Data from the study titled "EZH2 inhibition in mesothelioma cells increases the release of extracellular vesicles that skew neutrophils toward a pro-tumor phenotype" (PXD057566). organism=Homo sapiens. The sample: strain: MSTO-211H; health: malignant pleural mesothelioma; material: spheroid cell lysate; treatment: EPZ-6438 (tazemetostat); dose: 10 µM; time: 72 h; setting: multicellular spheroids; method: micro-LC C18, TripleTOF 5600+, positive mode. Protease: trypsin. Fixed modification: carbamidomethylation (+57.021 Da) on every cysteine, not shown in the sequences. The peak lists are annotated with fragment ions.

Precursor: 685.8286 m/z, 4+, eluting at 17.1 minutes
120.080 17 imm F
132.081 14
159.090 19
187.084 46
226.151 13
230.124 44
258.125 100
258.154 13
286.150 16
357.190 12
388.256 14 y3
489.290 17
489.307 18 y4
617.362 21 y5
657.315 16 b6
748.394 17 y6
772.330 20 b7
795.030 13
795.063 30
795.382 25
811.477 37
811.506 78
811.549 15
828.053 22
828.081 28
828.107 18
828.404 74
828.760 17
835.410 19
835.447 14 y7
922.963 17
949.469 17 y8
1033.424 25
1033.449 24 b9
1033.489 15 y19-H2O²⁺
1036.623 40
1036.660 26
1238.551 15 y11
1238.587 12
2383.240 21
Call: LLEDGEDFNLGDALDSSNSMQTIQK
Estimated probability: 90%
Next best: none
Theoretical neutral mass: 2739.2545 Da | Explained intensity: 20% | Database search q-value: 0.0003 | Taxon: Homo sapiens | Neutral mass: 2739.285 Da